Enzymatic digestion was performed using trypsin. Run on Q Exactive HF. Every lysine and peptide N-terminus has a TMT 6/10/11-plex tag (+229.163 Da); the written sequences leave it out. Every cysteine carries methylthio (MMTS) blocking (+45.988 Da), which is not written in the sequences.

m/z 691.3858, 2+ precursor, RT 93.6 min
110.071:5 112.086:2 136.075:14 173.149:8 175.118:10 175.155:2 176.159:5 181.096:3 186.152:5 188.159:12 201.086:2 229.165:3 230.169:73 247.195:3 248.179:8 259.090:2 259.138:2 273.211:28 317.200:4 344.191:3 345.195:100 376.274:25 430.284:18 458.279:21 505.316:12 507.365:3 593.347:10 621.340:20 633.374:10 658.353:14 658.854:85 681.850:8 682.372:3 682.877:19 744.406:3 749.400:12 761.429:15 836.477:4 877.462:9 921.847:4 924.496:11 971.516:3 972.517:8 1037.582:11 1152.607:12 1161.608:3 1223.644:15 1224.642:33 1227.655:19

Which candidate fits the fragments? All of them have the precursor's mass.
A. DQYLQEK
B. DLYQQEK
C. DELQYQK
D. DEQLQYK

Which one? B, DLYQQEK.

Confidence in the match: secure
Assigned peaks:
* 136.08 = Y immonium
* 230.17 = intact tag
* 317.20 = a1+
* 345.20 = b1+
* 376.27 = y1+
* 430.28 = a2+
* 458.28 = b2+
* 505.32 = y2+
* 593.35 = a3+
* 621.34 = b3+
* 633.37 = y3+
* 682.88 = p-NH3++
* 744.41 = y4-NH3+
* 749.40 = b4+
* 761.43 = y4+
* 877.46 = b5+
* 924.50 = y5+
* 1037.58 = y6+